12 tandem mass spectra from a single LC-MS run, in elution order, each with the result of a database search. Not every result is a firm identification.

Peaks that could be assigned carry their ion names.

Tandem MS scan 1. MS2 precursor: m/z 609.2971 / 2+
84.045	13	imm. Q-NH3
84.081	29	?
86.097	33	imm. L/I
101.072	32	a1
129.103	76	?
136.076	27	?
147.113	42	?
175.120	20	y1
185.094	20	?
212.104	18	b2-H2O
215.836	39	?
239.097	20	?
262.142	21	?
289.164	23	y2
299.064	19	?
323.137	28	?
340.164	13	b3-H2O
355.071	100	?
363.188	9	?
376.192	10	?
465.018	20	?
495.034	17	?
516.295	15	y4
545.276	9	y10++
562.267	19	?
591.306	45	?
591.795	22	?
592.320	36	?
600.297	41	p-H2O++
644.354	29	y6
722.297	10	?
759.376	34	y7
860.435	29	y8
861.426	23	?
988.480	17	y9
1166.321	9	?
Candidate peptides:
- QTQTDGANINR, 99%
Modified residues: none | Precursor error: +0.0 ppm | Bonds covered: 8 of 10 | Protein: Kinesin-13, putative (PF3D7_1245100, Q8I4Y0) | Protein's organism: Plasmodium falciparum | Neutral mass: 1216.580 Da | Order taken from the database: G6-A7, N8-I9

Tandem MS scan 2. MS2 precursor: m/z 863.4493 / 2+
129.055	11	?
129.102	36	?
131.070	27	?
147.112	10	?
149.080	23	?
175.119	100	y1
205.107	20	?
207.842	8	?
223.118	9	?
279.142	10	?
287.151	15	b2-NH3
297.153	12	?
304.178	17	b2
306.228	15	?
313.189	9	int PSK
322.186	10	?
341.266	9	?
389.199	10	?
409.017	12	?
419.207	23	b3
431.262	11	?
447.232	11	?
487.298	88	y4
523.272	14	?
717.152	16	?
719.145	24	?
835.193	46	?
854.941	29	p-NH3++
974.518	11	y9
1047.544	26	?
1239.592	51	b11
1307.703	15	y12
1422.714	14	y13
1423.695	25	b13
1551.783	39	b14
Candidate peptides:
- FRDGYLISTGEPSKR, 90%
Modified residues: none | Precursor error: -0.3 ppm | Bonds covered: 6 of 14 | Protein: 40S ribosomal protein S3 (PF3D7_1465900, Q8IKH8) | Protein's organism: Plasmodium falciparum | Neutral mass: 1724.884 Da | Order taken from the database: F1-R2, G4-L6, I7-E11, P12-S13

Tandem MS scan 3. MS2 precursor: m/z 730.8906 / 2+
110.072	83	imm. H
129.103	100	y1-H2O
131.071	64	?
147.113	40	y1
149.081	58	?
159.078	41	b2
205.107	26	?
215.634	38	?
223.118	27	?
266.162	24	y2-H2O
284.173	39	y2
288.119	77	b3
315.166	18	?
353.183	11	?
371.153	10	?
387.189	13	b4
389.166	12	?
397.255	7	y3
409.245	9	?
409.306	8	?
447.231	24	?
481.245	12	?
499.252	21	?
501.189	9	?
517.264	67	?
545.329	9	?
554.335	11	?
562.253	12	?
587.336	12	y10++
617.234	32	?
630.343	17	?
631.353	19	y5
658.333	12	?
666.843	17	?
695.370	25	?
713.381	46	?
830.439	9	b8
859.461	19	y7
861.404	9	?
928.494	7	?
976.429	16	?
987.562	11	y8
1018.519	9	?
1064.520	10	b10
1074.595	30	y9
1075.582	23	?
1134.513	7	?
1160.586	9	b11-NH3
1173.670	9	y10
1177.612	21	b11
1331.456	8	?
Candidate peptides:
- TGEVSKDISFLHK, 99%
Modified residues: none | Precursor error: -0.3 ppm | Bonds covered: 9 of 12 | Protein: 60S ribosomal protein L27 (PF3D7_1460700, Q8IKM5) | Protein's organism: Plasmodium falciparum | Neutral mass: 1459.767 Da | Order taken from the database: T1-G2, D7-I8, S9-F10

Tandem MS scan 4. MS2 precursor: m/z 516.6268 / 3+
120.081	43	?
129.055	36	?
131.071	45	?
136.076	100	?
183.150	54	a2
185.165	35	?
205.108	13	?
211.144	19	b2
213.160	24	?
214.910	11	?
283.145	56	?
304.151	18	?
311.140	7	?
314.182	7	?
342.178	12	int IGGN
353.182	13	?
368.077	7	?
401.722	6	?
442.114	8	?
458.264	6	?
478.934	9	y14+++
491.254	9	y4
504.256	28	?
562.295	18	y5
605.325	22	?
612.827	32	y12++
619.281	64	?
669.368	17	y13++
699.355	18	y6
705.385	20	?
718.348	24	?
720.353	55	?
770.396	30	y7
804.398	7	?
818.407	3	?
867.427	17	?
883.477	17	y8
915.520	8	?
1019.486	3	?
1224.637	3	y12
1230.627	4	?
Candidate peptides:
- IPIGGNIIAHASQTR, 99%
Modified residues: none | Precursor error: +0.4 ppm | Bonds covered: 8 of 14 | Protein: DNA repair protein RAD51 homolog (PF3D7_1107400, Q8IIS8) | Protein's organism: Plasmodium falciparum | Neutral mass: 1546.859 Da | Order taken from the database: G4-I7, S12-R15
Probably mixed in: LVHAHFPINSNIVDNNTR (4+, m/z 516.02): b2 213.160, y4 504.256, y5 619.281, b6 705.385, y6 718.348, b8 915.520

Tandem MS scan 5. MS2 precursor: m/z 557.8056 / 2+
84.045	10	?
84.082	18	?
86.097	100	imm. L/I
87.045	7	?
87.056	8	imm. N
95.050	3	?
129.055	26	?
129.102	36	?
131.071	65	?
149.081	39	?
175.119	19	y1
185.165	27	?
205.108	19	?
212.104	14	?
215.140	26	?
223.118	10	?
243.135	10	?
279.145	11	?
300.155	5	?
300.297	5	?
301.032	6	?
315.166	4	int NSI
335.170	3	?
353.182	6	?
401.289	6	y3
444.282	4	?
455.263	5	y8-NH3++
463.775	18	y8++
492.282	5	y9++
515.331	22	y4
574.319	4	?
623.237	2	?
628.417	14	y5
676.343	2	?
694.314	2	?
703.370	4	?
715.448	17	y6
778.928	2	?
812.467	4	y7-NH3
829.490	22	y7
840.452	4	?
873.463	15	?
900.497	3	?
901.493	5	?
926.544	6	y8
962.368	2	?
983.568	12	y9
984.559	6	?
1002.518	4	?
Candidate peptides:
- MGPNSINLIR, 99%
Modified residues: none | Precursor error: +0.2 ppm | Bonds covered: 8 of 9 | Protein: GYF domain-containing protein (PF3D7_0604500, C6KSP3) | Protein's organism: Plasmodium falciparum | Neutral mass: 1113.597 Da | Order taken from the database: none

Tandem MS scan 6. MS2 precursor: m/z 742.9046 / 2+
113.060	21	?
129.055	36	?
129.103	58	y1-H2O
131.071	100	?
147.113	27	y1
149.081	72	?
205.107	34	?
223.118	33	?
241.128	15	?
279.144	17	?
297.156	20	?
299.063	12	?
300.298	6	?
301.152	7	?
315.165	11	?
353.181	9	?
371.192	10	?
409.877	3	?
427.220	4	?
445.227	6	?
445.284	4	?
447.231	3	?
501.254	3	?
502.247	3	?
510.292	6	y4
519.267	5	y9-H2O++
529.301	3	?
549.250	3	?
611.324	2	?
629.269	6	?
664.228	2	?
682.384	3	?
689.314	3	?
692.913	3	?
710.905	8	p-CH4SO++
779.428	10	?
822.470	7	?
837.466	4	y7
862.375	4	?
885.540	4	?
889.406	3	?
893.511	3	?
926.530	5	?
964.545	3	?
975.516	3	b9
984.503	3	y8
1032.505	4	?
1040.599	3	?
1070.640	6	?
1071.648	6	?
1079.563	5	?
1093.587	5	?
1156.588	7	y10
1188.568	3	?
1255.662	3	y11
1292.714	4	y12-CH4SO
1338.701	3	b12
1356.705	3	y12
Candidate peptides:
- KTVTAM(ox)DIVYSLK, 90%
Modified residues: oxidation on M6 | Precursor error: -0.7 ppm | Bonds covered: 7 of 12 | Protein: Histone H4 (PF3D7_1105000, Q8IIV2) | Protein's organism: Plasmodium falciparum | Neutral mass: 1483.795 Da | Order taken from the database: T4-A5, D7-V9, Y10-L12

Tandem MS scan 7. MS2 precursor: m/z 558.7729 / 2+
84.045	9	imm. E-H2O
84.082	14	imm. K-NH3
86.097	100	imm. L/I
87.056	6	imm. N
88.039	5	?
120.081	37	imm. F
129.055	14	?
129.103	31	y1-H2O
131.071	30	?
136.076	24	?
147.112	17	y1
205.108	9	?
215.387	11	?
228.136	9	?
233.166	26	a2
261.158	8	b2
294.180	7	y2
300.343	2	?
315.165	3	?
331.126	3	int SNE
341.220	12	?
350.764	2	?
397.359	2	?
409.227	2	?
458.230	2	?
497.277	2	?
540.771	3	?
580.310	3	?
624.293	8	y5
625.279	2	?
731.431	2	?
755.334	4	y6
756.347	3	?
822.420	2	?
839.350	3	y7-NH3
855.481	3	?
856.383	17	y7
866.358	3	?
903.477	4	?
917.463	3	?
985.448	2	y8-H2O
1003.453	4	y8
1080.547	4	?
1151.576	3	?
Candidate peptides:
- IFTMSNEFK, 99%
Modified residues: none | Precursor error: -0.8 ppm | Bonds covered: 6 of 8 | Protein: Pre-mRNA-splicing helicase BRR2, putative (PF3D7_0422500, Q8IFP1) | Protein's organism: Plasmodium falciparum | Neutral mass: 1115.531 Da | Order taken from the database: S5-E7

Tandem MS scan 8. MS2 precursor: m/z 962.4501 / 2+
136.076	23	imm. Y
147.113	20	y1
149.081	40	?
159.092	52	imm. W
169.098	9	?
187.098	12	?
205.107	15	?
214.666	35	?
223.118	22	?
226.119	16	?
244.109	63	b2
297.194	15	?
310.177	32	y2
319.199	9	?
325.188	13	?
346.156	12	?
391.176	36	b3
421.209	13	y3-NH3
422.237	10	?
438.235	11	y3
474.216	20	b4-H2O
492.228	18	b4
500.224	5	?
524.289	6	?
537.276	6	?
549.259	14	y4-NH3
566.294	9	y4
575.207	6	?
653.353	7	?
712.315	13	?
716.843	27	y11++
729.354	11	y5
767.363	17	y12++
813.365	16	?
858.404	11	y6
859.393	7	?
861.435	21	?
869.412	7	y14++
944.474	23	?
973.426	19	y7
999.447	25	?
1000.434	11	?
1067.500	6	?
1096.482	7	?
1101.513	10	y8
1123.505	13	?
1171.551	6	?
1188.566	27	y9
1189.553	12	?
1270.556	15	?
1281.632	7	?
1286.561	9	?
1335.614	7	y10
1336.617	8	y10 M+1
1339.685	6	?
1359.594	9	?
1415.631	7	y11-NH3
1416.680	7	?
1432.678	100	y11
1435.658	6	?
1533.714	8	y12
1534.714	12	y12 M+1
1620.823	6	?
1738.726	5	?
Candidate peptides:
- WGFTPFSKDEYQQYK, 99%
Modified residues: none | Precursor error: +0.9 ppm | Bonds covered: 14 of 14 | Protein: 60S ribosomal protein L10, putative (PF3D7_1414300, Q8ILV2) | Protein's organism: Plasmodium falciparum | Neutral mass: 1922.886 Da | Order taken from the database: none

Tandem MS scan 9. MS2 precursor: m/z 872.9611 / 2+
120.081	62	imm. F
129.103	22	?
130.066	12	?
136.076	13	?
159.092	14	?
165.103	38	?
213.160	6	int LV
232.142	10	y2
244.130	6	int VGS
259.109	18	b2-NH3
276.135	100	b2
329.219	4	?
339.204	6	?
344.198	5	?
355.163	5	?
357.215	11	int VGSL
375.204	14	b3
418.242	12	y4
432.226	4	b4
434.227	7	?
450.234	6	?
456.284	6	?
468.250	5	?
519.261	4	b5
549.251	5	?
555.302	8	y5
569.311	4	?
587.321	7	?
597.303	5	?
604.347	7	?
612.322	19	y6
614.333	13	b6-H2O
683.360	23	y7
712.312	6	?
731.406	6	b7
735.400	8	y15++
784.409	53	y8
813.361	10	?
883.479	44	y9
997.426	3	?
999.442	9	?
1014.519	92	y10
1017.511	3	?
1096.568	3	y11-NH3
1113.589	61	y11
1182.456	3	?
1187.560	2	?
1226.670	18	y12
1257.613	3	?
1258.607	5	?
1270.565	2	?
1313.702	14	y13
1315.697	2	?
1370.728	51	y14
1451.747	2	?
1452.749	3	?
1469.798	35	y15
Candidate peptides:
- FQVGSLVMVTAGHSVGR, 99%
Modified residues: none | Precursor error: -0.8 ppm | Bonds covered: 13 of 16 | Protein: 40S ribosomal protein S4 (PF3D7_1105400, Q8IIU8) | Protein's organism: Plasmodium falciparum | Neutral mass: 1743.908 Da | Order taken from the database: F1-Q2, S14-V15, G16-R17

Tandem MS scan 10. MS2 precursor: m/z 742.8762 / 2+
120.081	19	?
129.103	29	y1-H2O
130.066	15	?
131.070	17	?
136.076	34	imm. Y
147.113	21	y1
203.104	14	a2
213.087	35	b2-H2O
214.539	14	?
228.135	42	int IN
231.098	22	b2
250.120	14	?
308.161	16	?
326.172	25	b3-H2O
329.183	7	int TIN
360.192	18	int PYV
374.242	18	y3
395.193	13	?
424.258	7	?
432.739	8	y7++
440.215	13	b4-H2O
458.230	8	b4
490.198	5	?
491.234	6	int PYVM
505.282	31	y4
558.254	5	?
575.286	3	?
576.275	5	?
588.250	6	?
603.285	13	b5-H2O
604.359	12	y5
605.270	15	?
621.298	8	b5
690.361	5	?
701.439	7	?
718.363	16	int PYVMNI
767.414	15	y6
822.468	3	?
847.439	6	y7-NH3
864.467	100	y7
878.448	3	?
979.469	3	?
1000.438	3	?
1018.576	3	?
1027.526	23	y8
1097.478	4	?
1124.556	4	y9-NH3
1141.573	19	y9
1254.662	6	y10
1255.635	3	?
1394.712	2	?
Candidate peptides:
- ETINYPYVMNIK, 99%
Modified residues: none | Precursor error: -0.2 ppm | Bonds covered: 9 of 11 | Protein: Pv-fam-g protein (PF3D7_1455300, Q8IKS5) | Protein's organism: Plasmodium falciparum | Neutral mass: 1483.738 Da | Order taken from the database: E1-T2, N10-I11

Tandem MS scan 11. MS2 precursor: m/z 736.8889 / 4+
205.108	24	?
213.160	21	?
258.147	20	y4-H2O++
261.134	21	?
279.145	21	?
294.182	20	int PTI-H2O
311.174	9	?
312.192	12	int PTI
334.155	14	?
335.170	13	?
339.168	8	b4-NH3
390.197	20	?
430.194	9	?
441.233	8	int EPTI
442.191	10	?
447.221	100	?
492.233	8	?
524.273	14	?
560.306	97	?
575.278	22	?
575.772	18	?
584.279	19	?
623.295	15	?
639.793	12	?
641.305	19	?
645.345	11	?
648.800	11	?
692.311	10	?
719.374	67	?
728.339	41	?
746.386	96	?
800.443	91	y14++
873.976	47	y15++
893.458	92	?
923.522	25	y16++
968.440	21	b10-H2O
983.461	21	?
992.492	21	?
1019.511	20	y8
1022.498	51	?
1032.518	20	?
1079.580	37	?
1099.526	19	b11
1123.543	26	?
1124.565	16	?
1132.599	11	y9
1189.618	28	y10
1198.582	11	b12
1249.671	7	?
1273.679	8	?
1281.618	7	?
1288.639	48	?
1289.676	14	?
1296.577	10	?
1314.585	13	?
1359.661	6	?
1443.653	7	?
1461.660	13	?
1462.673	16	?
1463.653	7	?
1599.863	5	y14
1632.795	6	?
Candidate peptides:
- AGINSSEEPTIVFPTIVGIEKNDETKR, 60%
Neutral mass: 2943.526 Da

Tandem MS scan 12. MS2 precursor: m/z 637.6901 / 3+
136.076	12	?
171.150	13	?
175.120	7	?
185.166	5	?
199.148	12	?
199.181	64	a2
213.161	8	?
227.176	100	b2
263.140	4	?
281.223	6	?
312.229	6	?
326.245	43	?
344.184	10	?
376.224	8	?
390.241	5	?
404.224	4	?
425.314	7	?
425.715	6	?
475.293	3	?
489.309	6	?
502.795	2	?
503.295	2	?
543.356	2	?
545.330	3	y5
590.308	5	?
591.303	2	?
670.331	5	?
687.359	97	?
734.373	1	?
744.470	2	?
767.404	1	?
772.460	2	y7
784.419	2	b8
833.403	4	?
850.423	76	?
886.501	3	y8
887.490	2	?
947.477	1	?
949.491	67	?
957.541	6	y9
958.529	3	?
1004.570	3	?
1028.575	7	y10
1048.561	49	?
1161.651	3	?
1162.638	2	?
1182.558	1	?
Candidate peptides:
- ILAVADSNVAANNLVEGLK, 90%
Modified residues: none | Precursor error: +0.6 ppm | Bonds covered: 7 of 18 | Protein: Erythrocyte membrane-associated antigen (PF3D7_0703500, Q8IC35) | Protein's organism: Plasmodium falciparum | Neutral mass: 1910.048 Da | Order taken from the database: A3-N8, N13-L14, V15-K19
Probably mixed in: LLVVYPWTQR (2+, m/z 637.87): y1 175.120, b3 326.245, y3 404.224, b4 425.314, y4 590.308, y5 687.359, y6 850.423, y7 949.491, y8 1048.561, y9 1161.651

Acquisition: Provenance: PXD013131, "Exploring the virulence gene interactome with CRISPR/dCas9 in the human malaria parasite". The biological material was derived from Plasmodium falciparum 3D7. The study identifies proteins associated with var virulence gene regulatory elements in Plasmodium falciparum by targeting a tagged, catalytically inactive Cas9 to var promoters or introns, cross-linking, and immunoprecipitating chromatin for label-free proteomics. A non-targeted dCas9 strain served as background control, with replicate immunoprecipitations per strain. The sample: strain: 3D7. The protein sample was treated with trypsin for digestion. These are HCD spectra acquired on Q Exactive HF-X.